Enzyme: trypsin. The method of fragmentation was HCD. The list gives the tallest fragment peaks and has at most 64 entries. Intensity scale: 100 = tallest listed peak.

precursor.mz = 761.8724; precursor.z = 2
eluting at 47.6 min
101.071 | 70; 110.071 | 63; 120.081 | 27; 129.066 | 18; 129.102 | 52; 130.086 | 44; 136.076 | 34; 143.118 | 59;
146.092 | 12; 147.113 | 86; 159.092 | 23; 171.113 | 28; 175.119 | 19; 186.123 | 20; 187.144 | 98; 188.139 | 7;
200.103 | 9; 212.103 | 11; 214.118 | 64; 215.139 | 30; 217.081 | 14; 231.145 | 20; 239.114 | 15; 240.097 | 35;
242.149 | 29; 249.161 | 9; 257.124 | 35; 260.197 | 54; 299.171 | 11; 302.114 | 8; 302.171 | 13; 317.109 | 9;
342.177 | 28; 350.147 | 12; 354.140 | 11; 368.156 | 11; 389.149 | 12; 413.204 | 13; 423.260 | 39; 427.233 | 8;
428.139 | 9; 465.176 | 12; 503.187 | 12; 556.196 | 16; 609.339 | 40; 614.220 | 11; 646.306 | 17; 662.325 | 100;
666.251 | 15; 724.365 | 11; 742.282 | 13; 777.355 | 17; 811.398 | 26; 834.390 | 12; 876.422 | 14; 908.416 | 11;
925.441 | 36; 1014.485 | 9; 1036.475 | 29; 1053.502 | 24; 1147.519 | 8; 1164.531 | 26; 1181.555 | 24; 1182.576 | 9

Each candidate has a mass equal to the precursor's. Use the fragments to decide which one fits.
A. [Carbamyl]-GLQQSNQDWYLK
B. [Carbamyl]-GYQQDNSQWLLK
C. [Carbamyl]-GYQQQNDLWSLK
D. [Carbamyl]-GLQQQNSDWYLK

Option D. Totals of matched b and y ions: 9 for A, 2 for B, 2 for C and 11 for D.

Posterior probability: 0.99
Annotation:
immonium Q: 101.071
y1-H2O: 129.102
y1-NH3: 130.086
immonium Y: 136.076
y1: 147.113
immonium W: 159.092
a2: 186.123
b2: 214.118
y2: 260.197
internal NSD: 317.109
b3: 342.177
internal SDW: 389.149
y3: 423.260
internal DWY: 465.176
internal NSDW: 503.187
y4: 609.339
y10-H2O^2+: 646.306
y5: 724.365
y6: 811.398
y7-NH3: 908.416
y7: 925.441
y8-NH3: 1036.475
y8: 1053.502
y9-NH3: 1164.531
y9: 1181.555